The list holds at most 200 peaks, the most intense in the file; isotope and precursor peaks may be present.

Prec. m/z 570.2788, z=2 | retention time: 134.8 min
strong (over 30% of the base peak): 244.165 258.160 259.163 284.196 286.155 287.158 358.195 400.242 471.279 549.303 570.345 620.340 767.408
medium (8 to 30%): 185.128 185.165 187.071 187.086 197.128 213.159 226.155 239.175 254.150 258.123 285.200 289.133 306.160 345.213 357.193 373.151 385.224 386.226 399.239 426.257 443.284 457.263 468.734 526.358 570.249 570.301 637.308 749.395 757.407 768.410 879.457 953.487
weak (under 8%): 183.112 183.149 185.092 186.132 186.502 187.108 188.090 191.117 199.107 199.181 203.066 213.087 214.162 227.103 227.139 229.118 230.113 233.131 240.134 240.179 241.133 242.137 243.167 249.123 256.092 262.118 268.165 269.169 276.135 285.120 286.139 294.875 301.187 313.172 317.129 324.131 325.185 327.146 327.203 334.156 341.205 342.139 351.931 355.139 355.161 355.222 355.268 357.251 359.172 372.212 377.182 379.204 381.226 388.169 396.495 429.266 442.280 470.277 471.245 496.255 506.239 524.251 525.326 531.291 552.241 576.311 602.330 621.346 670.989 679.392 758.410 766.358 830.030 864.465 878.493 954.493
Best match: DAWFAGFTPK, probability 99%
PTMs: none; Elemental formula: C56H74N12O14; Calculated monoisotopic mass: 1138.5447 Da; Error: -1.5 ppm; Matched intensity: 32%; Backbone bonds with an ion: 6 of 9; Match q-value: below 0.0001; Species: Chlorobaculum tepidum; Residues whose order the peaks leave open: D1-A2, G6-F7, P9-K10
Explained peaks:
ion	m/z
y2 +PK	244.165
y3 +T	345.213
y5 +GF	549.303
y6 +A	620.340
y7 +F	767.408
y8 +W	953.487
b2 +DA	187.071
b3 +W	373.151
y2-H2O	226.155
y2-NH3	227.139
y3-H2O	327.203
y5-H2O	531.291
y6-H2O	602.330
y7-H2O	749.395
y8-NH3(2+)	468.734
b3-H2O	355.139
internal FAG	276.135
internal AGFT	377.182
y6 M+1	621.346
y7 M+1	768.410
y8 M+1	954.493

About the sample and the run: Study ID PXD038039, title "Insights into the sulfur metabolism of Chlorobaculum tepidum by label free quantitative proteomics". The sample material stems from Chlorobaculum tepidum TLS. Recorded for this sample: material: whole cell lysate; time: 40 hours post incubation. Peptides were produced with trypsin as the protease. The experiment used HCD for fragmentation.